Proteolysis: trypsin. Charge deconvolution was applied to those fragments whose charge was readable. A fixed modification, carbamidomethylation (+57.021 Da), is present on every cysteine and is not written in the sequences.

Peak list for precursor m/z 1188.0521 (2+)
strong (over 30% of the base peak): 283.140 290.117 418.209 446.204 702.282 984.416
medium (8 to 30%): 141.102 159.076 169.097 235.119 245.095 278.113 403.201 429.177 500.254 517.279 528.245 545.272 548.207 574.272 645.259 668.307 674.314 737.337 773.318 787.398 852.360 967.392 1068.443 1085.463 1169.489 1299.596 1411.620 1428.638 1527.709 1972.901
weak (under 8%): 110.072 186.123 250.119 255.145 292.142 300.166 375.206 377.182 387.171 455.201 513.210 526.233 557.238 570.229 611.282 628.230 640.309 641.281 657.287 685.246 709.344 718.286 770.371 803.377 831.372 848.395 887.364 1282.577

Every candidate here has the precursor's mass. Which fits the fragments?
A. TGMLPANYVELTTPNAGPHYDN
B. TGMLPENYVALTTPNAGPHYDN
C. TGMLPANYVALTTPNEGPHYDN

Option A: TGMLPANYVELTTPNAGPHYDN. The number of matched b and y ions is 16 for A, 13 for B and 11 for C.

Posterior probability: 99%
Fragment matches:
- 984.416: y9
- 290.117: b3
- 283.140: int. PAN
- 446.204: int. PANY
- 702.282: y6
- 645.259: y5
- 967.392: y9-NH3
- 1085.463: y10
- 1428.638: y13
- 545.272: int. PANYV
- 668.307: b7-NH3
- 773.318: y7
- 674.314: int. PANYVE
- 1299.596: y12
- 169.097: int. PA
- 1411.620: y13-NH3
- 1527.709: y14
- 235.119: int. PH
- 159.076: b2
- 500.254: b5
- 574.272: int. PNAGPH
- 548.207: y4
- 1972.901: y18
- 403.201: b4
- 1068.443: y10-NH3
- 141.102: int. PA-CO
- 278.113: int. NY
- 1169.489: y11-NH3
- 375.206: a4
- 831.372: b8-NH3
- 250.119: int. NY-CO
- 1282.577: y12-NH3
- 377.182: int. NYV
- 513.210: int. PHYD
- 292.142: int. GPH
- 455.201: int. GPHY
- 628.230: y5-NH3
- 848.395: b8
- 110.072: Imm-H
- 887.364: y8